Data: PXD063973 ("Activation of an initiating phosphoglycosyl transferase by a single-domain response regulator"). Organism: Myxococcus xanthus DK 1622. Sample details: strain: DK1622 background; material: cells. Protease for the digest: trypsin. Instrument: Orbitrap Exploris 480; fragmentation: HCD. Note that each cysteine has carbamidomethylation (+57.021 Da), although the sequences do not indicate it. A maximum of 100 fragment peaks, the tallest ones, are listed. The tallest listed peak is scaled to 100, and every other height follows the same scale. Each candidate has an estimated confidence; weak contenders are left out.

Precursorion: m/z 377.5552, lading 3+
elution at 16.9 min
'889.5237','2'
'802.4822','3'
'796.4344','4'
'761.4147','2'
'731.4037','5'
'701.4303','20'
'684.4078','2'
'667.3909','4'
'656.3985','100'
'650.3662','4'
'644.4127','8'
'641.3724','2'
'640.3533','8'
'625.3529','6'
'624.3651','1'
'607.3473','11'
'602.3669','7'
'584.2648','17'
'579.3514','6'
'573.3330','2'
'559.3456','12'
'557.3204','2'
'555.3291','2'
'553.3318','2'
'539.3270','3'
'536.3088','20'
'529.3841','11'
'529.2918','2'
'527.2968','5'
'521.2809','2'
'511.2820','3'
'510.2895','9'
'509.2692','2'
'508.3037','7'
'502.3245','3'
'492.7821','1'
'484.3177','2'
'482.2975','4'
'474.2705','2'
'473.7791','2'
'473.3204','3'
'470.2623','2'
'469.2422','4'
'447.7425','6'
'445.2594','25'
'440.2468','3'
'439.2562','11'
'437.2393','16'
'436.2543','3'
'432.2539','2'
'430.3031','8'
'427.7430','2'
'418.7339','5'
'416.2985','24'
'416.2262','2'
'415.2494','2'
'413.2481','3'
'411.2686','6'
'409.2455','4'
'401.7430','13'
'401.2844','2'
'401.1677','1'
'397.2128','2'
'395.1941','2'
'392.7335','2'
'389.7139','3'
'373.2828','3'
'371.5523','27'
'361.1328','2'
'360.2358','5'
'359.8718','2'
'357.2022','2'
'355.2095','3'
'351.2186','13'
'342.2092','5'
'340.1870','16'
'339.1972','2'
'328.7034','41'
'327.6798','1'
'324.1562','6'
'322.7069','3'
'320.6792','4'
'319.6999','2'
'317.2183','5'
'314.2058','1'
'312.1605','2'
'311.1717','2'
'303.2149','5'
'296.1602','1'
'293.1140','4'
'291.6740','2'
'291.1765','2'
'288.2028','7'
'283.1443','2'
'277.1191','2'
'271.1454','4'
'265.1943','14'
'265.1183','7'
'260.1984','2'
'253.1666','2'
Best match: QISTGDILRK
Estimated confidence: 0.99
Molecular formula: C48H87N15O16; Calculated monoisotopic mass: 1129.6455 Da; Mass error: -1.5 ppm; Explained intensity: 31%; Cleavages seen: 8 of 9; Measured neutral mass: 1129.644 Da; Peptide ends: one end was not made by the enzyme
Peak assignments: y4++ at 265.19; y2+ at 303.21; b3-H2O+ at 311.17; b3-NH3+ at 312.16; y5++ at 322.71; y6-H2O++ at 342.21; y6++ at 351.22; p-H2O+++ at 371.55; y7-H2O++ at 392.73; y7++ at 401.74; y3+ at 416.30; y8-H2O++ at 436.25; y8++ at 445.26; b5-H2O+ at 469.24; b9++ at 492.78; y4+ at 529.38; b6-H2O+ at 584.26; y5+ at 644.41; y6-NH3+ at 684.41; y6+ at 701.43; y7+ at 802.48; y8+ at 889.52